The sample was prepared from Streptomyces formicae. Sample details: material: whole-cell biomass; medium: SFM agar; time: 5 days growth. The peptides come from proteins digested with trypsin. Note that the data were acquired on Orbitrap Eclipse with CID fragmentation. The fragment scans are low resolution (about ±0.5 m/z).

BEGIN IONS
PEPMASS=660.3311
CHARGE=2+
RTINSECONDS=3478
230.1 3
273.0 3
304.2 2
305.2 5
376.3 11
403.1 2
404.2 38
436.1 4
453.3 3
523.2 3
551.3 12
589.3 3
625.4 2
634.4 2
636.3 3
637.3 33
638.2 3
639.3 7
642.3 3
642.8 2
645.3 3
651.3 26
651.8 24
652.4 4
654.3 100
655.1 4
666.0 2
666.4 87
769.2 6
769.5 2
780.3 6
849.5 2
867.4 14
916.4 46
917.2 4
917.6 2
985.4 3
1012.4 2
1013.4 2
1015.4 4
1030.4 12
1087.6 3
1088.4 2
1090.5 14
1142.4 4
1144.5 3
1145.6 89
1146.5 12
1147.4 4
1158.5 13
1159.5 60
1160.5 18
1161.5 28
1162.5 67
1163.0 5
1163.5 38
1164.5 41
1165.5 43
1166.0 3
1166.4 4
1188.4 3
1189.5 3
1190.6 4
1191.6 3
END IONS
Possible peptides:
* (+304.21)-VFDNSYDR 99%
Modifications: a TMTpro tag on the N-terminus; Formula: C52[13C]7H87N13[15N]2O19; Share of listed intensity explained: 50%; Cleavages seen: 7 of 7; Protein match: peptidylprolyl isomerase (KY5_1441c, A0A291Q428); Protein positions: 112-119; Protein's organism: Streptomyces formicae; Neutral mass: 1318.648 Da; Residues whose order the peaks leave open: none
What each peak is: 453.3: y3, 654.3: y5, 916.4: y7, 404.2: b1, 551.3: b2, 666.4: b3, 780.3: b4, 867.4: b5, 1030.4: b6, 1145.6: b7, 273.0: y2-NH3, 436.1: y3-NH3, 636.3: y5-H2O, 849.5: b5-H2O, 1013.4: b6-NH3, 376.3: a1, 651.3: prec-H2O²⁺, 655.1: y5+i, 917.2: y7+i, 1146.5: b7+i